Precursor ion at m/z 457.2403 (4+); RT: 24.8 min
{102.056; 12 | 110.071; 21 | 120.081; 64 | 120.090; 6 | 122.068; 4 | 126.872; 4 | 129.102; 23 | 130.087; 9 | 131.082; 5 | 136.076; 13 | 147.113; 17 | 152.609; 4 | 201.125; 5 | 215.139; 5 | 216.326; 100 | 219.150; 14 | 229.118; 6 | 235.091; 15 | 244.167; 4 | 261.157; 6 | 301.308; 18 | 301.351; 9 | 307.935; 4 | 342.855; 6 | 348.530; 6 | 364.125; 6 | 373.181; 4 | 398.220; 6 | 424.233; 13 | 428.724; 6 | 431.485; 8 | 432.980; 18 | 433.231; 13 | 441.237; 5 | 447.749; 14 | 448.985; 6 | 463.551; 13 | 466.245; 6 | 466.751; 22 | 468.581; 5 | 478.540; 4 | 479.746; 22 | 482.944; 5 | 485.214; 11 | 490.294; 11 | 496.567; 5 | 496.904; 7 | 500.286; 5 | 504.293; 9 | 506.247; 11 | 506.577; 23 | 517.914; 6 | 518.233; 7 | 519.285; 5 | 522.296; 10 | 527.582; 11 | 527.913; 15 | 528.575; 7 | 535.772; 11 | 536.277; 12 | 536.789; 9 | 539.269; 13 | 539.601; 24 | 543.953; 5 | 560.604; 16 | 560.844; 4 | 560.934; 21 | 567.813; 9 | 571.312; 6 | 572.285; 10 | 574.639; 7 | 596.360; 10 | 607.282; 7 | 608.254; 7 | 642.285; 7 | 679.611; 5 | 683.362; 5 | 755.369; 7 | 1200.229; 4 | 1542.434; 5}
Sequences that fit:
  GRLEARM[+15.9949]QILEDHNK (prob. 0.90)
Chemical formula: C75H128N26O25S | Calculated mass: 1824.9265 Da | Precursor mass error: +3.1 ppm | Matched intensity: 21% | Bond coverage: 7 of 14 | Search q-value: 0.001 | Stretches of unproven order: G1-R6, M7-Q8, E11-D12
Assigned peaks: 129.102 (y1-H2O), 479.746 (b8(2+)), 110.071 (immonium H), 560.934 (b14(3+) isotope), 147.113 (y1), 560.604 (b14(3+)), 102.056 (immonium E), 572.285 (y9(2+)), 130.087 (y1-NH3), 642.285 (y5), 755.369 (y6), 398.220 (y3), 261.157 (y2), 441.237 (precursor-CH4SO(4+)), 131.082 (y2(2+))

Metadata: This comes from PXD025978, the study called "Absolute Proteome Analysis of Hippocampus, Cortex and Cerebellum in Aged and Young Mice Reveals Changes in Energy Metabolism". Derived from Mus musculus. Sample details: strain: C57BL/10J; extract: SDS lysate, MED FASP LysC and trypsin digest. Digestion of the proteins employed trypsin. Acquired on Q Exactive HF with HCD.